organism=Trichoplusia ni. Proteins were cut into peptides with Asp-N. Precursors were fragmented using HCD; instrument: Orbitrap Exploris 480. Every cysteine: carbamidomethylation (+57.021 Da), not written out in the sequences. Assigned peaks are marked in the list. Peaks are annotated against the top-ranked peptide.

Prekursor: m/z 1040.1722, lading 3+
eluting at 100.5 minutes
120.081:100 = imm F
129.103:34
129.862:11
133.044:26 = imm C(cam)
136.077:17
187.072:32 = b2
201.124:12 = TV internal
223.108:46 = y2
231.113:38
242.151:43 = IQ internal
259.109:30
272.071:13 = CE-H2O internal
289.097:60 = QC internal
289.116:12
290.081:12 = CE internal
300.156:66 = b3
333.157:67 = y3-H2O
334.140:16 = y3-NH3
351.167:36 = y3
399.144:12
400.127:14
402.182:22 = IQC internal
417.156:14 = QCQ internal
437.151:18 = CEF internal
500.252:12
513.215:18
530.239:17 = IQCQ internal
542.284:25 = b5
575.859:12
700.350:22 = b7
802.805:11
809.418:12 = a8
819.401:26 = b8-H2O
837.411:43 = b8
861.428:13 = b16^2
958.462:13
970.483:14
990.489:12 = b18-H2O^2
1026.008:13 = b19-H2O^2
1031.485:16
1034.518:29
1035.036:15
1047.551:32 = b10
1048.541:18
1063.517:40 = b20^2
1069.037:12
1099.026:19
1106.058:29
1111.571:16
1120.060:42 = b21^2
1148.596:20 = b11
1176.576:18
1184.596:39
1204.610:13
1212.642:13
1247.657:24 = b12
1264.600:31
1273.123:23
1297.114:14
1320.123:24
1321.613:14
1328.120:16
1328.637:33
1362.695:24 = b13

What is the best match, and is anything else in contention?
DAILEGTHPITVDKACEFAGIQCQIQFG (confidence 99%)